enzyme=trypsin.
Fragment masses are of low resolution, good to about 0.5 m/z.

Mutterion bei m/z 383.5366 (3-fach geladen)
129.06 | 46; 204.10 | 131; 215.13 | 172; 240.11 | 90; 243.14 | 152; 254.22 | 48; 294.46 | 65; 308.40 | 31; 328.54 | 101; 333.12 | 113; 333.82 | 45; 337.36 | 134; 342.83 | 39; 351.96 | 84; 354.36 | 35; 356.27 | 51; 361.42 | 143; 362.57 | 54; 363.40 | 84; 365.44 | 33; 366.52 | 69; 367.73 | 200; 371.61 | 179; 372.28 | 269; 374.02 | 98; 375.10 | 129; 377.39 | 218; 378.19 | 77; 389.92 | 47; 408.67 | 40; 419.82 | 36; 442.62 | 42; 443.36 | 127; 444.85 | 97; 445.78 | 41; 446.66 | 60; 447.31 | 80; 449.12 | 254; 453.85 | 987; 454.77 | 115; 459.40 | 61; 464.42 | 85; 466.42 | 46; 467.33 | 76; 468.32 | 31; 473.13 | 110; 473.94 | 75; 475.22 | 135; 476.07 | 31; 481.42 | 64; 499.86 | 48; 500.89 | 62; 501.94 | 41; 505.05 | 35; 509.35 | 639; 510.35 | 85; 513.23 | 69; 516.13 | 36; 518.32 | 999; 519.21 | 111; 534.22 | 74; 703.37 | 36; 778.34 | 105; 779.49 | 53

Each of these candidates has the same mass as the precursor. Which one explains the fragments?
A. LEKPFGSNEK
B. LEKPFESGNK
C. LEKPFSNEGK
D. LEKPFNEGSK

Answer C: LEKPFSNEGK.

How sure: firm
Fragment matches: [(129.06, "y1-H2O"), (204.10, "y2"), (215.13, "a2"), (243.14, "b2"), (333.12, "y3"), (351.96, "b6²⁺"), (408.67, "b7²⁺"), (444.85, "y8-H2O²⁺"), (447.31, "y4"), (453.85, "y8²⁺"), (464.42, "b8-H2O²⁺"), (473.13, "b8²⁺"), (509.35, "y9-H2O²⁺"), (518.32, "y9²⁺"), (534.22, "y5"), (778.34, "y7"), (779.49, "y7 isotope")]